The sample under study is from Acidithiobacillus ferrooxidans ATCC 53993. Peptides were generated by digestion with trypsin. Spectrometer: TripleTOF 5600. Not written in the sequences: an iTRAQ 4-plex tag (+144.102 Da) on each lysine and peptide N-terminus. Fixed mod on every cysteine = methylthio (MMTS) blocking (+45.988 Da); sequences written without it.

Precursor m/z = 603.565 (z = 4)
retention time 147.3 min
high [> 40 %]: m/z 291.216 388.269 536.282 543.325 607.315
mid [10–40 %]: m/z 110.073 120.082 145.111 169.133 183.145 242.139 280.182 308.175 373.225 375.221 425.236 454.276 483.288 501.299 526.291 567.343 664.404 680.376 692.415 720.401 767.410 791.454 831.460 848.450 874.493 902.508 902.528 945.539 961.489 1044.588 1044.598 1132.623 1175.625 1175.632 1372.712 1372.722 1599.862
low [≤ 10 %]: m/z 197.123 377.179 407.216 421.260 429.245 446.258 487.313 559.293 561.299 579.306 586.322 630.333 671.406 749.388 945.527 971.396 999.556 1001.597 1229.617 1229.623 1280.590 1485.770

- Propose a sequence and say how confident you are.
  YLDALAGIAVCGLGHSHPAVTR (confidence 99%)

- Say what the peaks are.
  110.073: immonium H
280.182: a1
308.175: b1
421.260: b2
429.245: y4-NH3
526.291: y5-NH3
536.282: b3
543.325: y5
607.315: b4
680.376: y6
720.401: b5
749.388: y7-H2O
767.410: y7
791.454: b6
848.450: b7
961.489: y9
1280.590: y12

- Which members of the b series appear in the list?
  b1, b2, b3, b4, b5, b6 and b7.

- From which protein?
  Acetylornithine aminotransferase (argD, A0A2W1K789), residues 30 to 51.

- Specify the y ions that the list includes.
  y5, y6, y7, y9 and y12.

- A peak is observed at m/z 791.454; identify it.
  m/z 791.454 is b6: the first 6 residues (YLDALA), charge 1+.